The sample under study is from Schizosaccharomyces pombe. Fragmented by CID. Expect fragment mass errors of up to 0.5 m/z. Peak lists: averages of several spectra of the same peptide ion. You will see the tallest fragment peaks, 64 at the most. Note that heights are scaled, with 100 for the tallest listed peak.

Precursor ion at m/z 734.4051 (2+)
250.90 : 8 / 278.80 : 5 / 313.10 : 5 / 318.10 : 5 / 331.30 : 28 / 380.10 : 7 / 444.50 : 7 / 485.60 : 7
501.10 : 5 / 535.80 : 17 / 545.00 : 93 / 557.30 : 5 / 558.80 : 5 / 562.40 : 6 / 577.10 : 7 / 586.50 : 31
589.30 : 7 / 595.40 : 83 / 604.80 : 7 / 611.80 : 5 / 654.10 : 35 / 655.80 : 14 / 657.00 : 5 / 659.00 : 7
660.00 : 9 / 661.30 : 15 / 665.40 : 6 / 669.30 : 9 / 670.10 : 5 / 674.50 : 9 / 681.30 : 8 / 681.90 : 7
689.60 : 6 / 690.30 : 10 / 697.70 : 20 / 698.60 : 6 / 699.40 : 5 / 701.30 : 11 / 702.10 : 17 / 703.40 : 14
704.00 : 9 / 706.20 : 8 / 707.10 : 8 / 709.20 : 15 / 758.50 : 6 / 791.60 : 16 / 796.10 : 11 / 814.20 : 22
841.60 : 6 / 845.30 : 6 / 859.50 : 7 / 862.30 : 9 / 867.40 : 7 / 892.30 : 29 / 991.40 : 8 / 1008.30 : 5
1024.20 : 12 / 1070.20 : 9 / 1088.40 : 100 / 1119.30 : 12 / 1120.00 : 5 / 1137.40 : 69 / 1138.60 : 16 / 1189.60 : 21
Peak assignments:
* 557.30 = y5
* 654.10 = y6
* 892.30 = y8
* 991.40 = y9
* 1088.40 = y10
* 545.00 = y10^2+
* 1189.60 = y11
* 595.40 = y11^2+
* 278.80 = b2
* 380.10 = b3
* 814.20 = b7
* 1024.20 = b9
* 1137.40 = b10
* 313.10 = y3-H2O
* 535.80 = y10-H2O^2+
* 659.00 = b6-H2O
* 796.10 = b7-H2O
* 1119.30 = b10-H2O
* 250.90 = a2
* 661.30 = b12^2+ or y12^2+
* 1138.60 = b10 isotope
Candidate: FMTPVTHPLLPSK
Probability correct: 0.99
Next best: none found
Elemental formula: C69H110N16O17S
Bonds covered: 8 of 12
Source protein: Pentafunctional AROM polypeptide (aro1, Q9P7R0)
Position in protein: 1258-1270
Order not fixed by the main ion series: F1-M2, T6-H7, P11-K13